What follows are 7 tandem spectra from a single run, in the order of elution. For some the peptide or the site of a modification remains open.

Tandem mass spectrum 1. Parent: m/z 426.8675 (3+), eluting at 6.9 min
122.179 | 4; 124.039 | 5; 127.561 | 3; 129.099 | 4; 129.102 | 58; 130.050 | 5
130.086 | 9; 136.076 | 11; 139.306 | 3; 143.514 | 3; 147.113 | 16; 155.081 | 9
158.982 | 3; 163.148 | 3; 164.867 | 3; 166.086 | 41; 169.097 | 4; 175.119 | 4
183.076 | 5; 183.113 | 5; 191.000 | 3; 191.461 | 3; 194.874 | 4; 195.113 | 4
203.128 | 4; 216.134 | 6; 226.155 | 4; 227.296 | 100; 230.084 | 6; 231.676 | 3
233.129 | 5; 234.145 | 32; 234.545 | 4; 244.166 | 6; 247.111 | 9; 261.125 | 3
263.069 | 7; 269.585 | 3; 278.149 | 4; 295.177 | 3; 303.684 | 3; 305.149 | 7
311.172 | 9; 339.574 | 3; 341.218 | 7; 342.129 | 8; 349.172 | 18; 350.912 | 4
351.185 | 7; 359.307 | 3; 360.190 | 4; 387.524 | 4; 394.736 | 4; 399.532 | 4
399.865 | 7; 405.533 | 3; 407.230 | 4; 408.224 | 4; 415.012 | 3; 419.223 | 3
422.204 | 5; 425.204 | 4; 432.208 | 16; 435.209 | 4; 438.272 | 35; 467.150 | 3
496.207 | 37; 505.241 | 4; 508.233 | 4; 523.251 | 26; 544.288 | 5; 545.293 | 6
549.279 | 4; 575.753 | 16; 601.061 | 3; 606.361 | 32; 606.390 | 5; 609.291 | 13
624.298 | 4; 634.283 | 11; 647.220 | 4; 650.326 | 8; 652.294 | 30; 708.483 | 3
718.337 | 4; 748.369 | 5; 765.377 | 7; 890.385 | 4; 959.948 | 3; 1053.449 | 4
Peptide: EAKPDELM(ox)DSK - very likely
Precursor mass error: -0.2 ppm | Bonds covered: 5 of 10 | Observed mass: 1277.581 Da
Peak assignments: y1-H2O at 129.102 | y1-NH3 at 130.086 | y1 at 147.113 | y3-H2O^2+ at 166.086 | b2-H2O at 183.076 | y2-H2O at 216.134 | y2 at 234.145 | y5^2+ at 305.149 | b3-H2O at 311.172 | int. PDE at 342.129 | y3 at 349.172 | precursor-CH4SO^3+ at 405.533 | b4-H2O at 408.224 | y4-CH4SO at 432.208 | y4 at 496.207 | b5-H2O at 523.251 | y5-CH4SO at 545.293 | y5 at 609.291 | b6-H2O at 652.294 | b7-H2O at 765.377

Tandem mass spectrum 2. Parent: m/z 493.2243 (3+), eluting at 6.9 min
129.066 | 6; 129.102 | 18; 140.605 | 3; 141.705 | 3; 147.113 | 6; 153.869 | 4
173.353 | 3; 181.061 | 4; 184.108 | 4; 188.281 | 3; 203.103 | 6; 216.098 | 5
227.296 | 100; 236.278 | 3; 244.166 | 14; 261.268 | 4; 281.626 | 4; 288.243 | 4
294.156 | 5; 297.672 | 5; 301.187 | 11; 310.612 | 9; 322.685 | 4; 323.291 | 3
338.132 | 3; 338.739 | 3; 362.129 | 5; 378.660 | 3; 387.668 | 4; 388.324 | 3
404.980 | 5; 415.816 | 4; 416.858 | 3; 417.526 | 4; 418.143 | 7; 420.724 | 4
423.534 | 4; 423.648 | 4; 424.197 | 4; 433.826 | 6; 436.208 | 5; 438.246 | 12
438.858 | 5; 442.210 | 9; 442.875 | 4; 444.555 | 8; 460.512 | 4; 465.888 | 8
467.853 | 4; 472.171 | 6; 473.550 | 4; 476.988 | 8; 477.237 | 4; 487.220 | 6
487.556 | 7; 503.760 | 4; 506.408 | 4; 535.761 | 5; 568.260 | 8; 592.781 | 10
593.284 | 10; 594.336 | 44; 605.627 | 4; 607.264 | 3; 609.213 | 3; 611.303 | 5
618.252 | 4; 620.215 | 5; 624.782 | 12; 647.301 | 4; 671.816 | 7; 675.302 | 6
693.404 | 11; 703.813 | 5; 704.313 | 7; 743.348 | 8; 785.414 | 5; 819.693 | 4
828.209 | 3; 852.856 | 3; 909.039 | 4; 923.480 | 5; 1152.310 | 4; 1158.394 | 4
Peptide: AGTNM(diox)MM(ox)VGVHGPK - toss-up; else AGTNMM(diox)M(ox)VGVHGPK - toss-up
These differ only in where the modification sits.
Observed mass: 1476.651 Da
Peak assignments, assuming the first: b2 at 129.066 | y1-H2O at 129.102 | y1 at 147.113 | y2 at 244.166 | int. GVH at 294.156 | y6^2+ at 297.672 | y3 at 301.187 | y11^3+ at 416.858 | y8^2+ at 420.724 | y4 at 438.246 | precursor-H2O^3+ at 487.220 | precursor-H2O^3+ M+1 at 487.556 | y11-CH4SO^2+ at 592.781 | y11-CH4SO^2+ M+1 at 593.284 | y6 at 594.336 | b6-H2O at 620.215 | y11^2+ at 624.782 | y13-CH4SO^2+ at 671.816 | y12^2+ at 675.302 | y7 at 693.404 | y13^2+ at 703.813 | y13^2+ M+1 at 704.313

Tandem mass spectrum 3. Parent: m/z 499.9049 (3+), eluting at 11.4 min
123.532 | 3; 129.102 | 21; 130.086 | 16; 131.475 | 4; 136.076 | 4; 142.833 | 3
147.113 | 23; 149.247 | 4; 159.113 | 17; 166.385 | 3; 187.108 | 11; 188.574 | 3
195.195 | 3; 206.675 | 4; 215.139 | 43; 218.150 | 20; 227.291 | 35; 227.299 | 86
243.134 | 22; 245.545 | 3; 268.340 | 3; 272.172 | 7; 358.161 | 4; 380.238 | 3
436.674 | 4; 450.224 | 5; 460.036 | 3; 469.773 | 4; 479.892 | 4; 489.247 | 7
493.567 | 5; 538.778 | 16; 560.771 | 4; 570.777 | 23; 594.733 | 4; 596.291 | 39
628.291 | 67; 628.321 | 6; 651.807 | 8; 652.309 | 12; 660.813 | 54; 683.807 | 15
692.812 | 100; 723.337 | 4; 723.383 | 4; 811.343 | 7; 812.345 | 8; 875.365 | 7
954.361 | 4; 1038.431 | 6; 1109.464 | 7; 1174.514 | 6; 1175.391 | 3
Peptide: IEDFNRM(diox)ENVAK - very likely
Precursor mass error: -0.0 ppm | Bonds covered: 7 of 11 | Observed mass: 1496.693 Da
Peak assignments: y1-H2O at 129.102 | y1-NH3 at 130.086 | y1 at 147.113 | y3^2+ at 159.113 | a2 at 215.139 | y2 at 218.150 | b2 at 243.134 | b3 at 358.161 | y9^2+ at 570.777 | y10^2+ at 628.291 | y11-H2O^2+ at 683.807 | y11^2+ at 692.812 | y6 at 723.337

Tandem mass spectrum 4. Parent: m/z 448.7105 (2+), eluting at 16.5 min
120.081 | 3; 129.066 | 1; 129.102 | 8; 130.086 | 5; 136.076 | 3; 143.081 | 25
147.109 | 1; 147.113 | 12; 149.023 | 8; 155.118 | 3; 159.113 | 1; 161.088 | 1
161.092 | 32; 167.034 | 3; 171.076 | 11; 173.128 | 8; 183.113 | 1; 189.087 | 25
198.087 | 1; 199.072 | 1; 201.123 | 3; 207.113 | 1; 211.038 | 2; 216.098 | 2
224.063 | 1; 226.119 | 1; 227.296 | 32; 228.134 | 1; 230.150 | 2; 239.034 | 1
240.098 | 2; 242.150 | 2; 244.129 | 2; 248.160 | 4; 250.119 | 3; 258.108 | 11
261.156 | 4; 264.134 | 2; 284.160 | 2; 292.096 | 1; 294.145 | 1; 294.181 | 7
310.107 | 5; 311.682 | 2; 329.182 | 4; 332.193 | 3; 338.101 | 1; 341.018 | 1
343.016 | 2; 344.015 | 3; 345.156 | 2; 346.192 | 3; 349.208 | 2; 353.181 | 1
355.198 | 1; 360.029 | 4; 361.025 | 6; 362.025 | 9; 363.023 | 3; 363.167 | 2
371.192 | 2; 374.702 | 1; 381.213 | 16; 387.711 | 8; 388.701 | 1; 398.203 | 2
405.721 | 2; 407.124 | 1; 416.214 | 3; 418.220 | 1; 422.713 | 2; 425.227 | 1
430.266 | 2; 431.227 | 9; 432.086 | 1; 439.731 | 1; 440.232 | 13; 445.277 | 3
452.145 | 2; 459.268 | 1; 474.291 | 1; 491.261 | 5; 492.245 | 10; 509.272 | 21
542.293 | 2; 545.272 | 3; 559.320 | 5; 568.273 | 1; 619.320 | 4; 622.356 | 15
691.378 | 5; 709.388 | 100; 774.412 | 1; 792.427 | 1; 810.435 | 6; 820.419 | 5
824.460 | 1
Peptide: C(triox)SVNLANK - toss-up
Observed mass: 895.406 Da
Peak assignments: y1-H2O at 129.102 | y1-NH3 at 130.086 | y1 at 147.113 | a2 at 211.038 | b2 at 239.034 | y2-NH3 at 244.129 | y2 at 261.156 | a3 at 310.107 | y3 at 332.193 | b3 at 338.101 | y4 at 445.277 | b4 at 452.145 | y5-NH3 at 542.293 | y5 at 559.320

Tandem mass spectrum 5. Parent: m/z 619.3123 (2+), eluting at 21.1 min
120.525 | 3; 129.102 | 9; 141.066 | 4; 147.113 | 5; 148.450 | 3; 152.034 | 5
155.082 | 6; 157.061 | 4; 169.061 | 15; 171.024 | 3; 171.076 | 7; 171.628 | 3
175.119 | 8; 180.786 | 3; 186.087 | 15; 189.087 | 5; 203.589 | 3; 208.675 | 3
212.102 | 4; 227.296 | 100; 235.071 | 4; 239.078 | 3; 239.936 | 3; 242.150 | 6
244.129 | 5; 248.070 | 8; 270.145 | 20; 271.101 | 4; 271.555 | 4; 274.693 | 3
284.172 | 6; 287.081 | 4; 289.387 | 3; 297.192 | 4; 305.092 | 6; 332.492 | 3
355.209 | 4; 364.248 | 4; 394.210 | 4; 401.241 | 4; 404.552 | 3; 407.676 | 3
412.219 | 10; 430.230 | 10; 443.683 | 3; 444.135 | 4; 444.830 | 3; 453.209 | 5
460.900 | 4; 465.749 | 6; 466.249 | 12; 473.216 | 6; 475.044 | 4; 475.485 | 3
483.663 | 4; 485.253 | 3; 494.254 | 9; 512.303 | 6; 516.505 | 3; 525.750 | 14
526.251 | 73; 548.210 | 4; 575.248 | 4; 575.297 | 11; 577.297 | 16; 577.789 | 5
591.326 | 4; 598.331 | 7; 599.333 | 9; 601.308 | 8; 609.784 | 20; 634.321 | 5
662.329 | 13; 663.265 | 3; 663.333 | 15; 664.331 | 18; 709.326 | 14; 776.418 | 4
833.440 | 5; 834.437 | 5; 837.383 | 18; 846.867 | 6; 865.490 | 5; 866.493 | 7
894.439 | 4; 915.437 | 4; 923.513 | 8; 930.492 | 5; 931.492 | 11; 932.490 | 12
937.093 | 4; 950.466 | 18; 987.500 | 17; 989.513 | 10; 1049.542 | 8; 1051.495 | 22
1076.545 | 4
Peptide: STVLQQQYN(deam)R - likely
Observed mass: 1236.610 Da
Peak assignments: b2-H2O at 171.076 | y1 at 175.119 | b2 at 189.087 | b3-H2O at 270.145 | b4 at 401.241 | y3 at 453.209 | y5 at 709.326 | y6 at 837.383 | y7 at 950.466 | y8 at 1049.542

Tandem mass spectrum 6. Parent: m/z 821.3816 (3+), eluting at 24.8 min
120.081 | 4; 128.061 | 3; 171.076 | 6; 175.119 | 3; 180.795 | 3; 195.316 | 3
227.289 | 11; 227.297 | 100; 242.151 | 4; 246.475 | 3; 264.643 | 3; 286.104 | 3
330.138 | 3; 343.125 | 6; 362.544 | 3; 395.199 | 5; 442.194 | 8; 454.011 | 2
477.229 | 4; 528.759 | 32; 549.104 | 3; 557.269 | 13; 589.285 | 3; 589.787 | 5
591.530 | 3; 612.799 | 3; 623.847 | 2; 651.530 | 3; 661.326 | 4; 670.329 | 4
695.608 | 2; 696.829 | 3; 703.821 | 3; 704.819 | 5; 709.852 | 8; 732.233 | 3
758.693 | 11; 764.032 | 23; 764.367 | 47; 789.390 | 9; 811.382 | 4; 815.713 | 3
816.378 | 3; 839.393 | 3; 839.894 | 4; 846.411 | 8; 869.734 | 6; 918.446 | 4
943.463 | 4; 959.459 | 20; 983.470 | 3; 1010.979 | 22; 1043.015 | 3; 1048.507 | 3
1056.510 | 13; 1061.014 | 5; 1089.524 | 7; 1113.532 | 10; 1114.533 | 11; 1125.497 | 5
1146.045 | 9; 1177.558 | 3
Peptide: GDP(ox)GVGERGPP(ox)GP(ox)QGPP(ox)GP(ox)P(ox)GPSFR - long shot; else GDP(ox)GVGERGPP(ox)GP(ox)QGPP(ox)GPP(ox)GP(ox)SFR - long shot; else GDP(ox)GVGERGP(ox)P(ox)GPQGPP(ox)GP(ox)P(ox)GPSFR - long shot; else GDP(ox)GVGERGP(ox)P(ox)GPQGPP(ox)GPP(ox)GP(ox)SFR - long shot
These differ only in where the modification sits.
Observed mass: 2461.123 Da
Peak assignments, assuming the first: imm(F) at 120.081 | y1 at 175.119 | b3 at 286.104 | b4 at 343.125 | y7^2+ at 395.199 | b5 at 442.194 | y10^2+ at 528.759 | y11^2+ at 557.269 | b15^2+ at 703.821 | y23^3+ at 764.032 | y23^3+ M+1 at 764.367 | y7 at 789.390 | y16^2+ at 811.382 | precursor-NH3^3+ at 815.713 | y17^2+ at 839.894 | y8 at 846.411 | y9 at 959.459 | y20^2+ at 1010.979 | y10 at 1056.510 | y11 at 1113.532 | y11 M+1 at 1114.533

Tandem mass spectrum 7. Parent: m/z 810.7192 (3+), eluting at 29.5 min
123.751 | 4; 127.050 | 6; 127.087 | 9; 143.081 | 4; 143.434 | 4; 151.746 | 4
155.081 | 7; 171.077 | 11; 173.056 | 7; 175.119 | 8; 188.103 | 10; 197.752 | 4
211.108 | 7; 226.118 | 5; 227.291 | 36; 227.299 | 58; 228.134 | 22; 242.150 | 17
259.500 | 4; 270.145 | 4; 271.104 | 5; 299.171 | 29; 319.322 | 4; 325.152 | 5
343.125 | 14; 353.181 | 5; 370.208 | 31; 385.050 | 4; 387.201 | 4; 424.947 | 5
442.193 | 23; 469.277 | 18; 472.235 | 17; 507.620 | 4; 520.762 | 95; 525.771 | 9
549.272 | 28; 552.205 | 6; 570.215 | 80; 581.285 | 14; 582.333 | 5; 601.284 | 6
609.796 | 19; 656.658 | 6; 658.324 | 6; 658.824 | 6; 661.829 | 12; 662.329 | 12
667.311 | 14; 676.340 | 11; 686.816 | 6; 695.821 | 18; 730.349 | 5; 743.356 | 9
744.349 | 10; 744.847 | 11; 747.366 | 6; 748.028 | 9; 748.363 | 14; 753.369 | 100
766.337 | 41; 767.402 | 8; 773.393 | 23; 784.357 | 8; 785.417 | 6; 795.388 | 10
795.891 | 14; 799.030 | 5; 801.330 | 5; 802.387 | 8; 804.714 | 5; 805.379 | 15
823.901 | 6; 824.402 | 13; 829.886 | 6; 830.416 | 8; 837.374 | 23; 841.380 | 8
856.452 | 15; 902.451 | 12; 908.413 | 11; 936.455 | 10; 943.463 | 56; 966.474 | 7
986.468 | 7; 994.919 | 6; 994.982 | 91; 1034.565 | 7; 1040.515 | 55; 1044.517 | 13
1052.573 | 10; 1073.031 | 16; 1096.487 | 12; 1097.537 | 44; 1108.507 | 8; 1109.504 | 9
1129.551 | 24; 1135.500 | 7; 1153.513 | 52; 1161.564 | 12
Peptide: GDP(ox)GVGERGPP(ox)GPQGPP(ox)GPP(ox)GPSFR - likely
Observed mass: 2429.136 Da
Peak assignments: int. GP-CO at 127.087 | int. P(ox)G-CO at 143.081 | int. GP at 155.081 | int. P(ox)G at 171.077 | b2 at 173.056 | y1 at 175.119 | int. PP(ox) at 211.108 | int. PQ at 226.118 | int. P(ox)GV at 270.145 | int. GPP(ox)G at 325.152 | b4 at 343.125 | y7^2+ at 387.201 | b5 at 442.193 | y9^2+ at 472.235 | y10^2+ at 520.762 | y11^2+ at 549.272 | y6-H2O at 658.324 | y13^2+ at 661.829 | y13^2+ M+1 at 662.329 | b14^2+ at 667.311 | y6 at 676.340 | b15-H2O^2+ at 686.816 | b15^2+ at 695.821 | b16^2+ at 744.349 | b16^2+ M+1 at 744.847 | y23^3+ at 753.369 | y7 at 773.393 | b8 at 784.357 | y16^2+ at 795.388 | y16^2+ M+1 at 795.891 | precursor-H2O^3+ at 804.714 | y17^2+ at 823.901 | y8 at 830.416 | b9 at 841.380 | y9 at 943.463 | y19^2+ at 966.474 | y20-NH3^2+ at 986.468 | y20^2+ at 994.982 | y10 at 1040.515 | y21^2+ at 1044.517 | y22^2+ at 1073.031 | y11 at 1097.537 | b12 at 1108.507 | b12 M+1 at 1109.504 | y23^2+ at 1129.551

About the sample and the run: Biological source: Homo sapiens. Protein digestion was performed with trypsin. Precursors were fragmented using HCD; instrument: Orbitrap Exploris 480.